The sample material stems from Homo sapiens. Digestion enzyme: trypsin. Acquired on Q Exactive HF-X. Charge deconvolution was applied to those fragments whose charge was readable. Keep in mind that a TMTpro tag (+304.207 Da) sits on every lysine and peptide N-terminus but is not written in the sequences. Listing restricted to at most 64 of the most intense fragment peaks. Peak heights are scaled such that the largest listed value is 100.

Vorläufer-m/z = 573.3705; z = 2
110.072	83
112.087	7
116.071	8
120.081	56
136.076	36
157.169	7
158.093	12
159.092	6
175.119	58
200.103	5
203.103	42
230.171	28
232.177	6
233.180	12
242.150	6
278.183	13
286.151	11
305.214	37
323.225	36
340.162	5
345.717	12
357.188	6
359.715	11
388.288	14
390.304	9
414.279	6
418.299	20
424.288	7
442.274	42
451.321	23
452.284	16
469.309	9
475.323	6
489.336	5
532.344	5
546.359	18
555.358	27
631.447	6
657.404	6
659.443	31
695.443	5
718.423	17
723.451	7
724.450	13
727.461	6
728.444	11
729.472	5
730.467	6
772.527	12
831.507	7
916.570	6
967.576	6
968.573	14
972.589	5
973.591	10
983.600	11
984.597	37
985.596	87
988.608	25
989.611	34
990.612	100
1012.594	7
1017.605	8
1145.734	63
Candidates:
1. LAGLLAQR (very high, 98%)
Chemical formula: C45[13C]7H93N13[15N]2O13; Calculated monoisotopic mass: 1144.7253 Da; Explained intensity: 25%; Bond coverage: 6 of 7; Organism: Homo sapiens; Observed mass: 1144.726 Da
Fragment annotation: 112.087 is imm. R-NH3, 158.093 is y(1)-NH3, 175.119 is y(1), 286.151 is y(2)-NH3, 305.214 is intact tag, 357.188 is y(3)-NH3, 390.304 is a(1), 418.299 is b(1), 489.336 is b(2), 546.359 is b(3), 631.447 is a(4), 657.404 is y(6), 659.443 is b(4), 728.444 is y(7), 772.527 is b(5), 1145.734 is p